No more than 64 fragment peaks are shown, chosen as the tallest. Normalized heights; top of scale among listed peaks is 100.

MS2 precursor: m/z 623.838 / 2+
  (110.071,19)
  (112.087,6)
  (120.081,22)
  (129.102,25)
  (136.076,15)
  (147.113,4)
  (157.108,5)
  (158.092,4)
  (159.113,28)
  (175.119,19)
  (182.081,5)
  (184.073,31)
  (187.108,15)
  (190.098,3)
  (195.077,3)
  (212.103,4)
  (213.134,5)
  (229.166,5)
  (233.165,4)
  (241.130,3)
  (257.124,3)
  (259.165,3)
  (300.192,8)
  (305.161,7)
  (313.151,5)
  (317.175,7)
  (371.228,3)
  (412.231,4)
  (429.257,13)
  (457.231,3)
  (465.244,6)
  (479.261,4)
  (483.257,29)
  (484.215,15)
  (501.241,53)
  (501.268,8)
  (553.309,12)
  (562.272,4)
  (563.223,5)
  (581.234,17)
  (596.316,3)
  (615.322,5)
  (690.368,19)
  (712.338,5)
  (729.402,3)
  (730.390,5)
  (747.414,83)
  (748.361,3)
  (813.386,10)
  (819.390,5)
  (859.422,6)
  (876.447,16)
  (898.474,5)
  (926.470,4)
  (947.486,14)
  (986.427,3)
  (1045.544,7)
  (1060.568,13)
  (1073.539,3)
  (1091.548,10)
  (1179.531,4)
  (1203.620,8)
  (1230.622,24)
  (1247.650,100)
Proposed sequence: SVLAWHSRYK
How sure: confident
Modifications: none
Monoisotopic mass: 1245.6618 Da
Intensity explained: 27%
Cleavages seen: 6 of 9
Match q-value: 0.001
Protein: NAD-capped RNA hydrolase NUDT12 (NUDT12, Q9BQG2)
Position in protein: 273-282
Residues the ladder does not order: S1-V2, S7-Y9
Labelled peaks:
  (110.071,19) = immonium H
  (112.087,6) = immonium R-NH3
  (120.081,22) = ?
  (129.102,25) = y1-H2O
  (136.076,15) = immonium Y
  (147.113,4) = y1
  (157.108,5) = ?
  (158.092,4) = ?
  (159.113,28) = a2
  (175.119,19) = ?
  (182.081,5) = ?
  (184.073,31) = ?
  (187.108,15) = b2
  (190.098,3) = ?
  (195.077,3) = ?
  (212.103,4) = ?
  (213.134,5) = ?
  (229.166,5) = ?
  (233.165,4) = ?
  (241.130,3) = ?
  (257.124,3) = ?
  (259.165,3) = ?
  (300.192,8) = b3
  (305.161,7) = ?
  (313.151,5) = ?
  (317.175,7) = ?
  (371.228,3) = b4
  (412.231,4) = ?
  (429.257,13) = ?
  (457.231,3) = ?
  (465.244,6) = y7-H2O²⁺
  (479.261,4) = ?
  (483.257,29) = ?
  (484.215,15) = ?
  (501.241,53) = ?
  (501.268,8) = ?
  (553.309,12) = y4
  (562.272,4) = ?
  (563.223,5) = ?
  (581.234,17) = ?
  (596.316,3) = ?
  (615.322,5) = precursor-NH3²⁺
  (690.368,19) = y5
  (712.338,5) = ?
  (729.402,3) = ?
  (730.390,5) = ?
  (747.414,83) = ?
  (748.361,3) = ?
  (813.386,10) = ?
  (819.390,5) = ?
  (859.422,6) = y6-NH3
  (876.447,16) = y6
  (898.474,5) = ?
  (926.470,4) = ?
  (947.486,14) = y7
  (986.427,3) = ?
  (1045.544,7) = ?
  (1060.568,13) = y8
  (1073.539,3) = ?
  (1091.548,10) = ?
  (1179.531,4) = ?
  (1203.620,8) = ?
  (1230.622,24) = ?
  (1247.650,100) = ?

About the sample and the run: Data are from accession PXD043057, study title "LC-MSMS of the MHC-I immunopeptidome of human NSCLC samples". The origin of the sample is Homo sapiens. Sample details: material: lung tumor tissue; clinical group: non-small cell lung carcinoma; extract: MHC class I immunoprecipitation (W6/32), eluted peptides. No protease was added before measurement. Mass spectrometer used: orbitrap.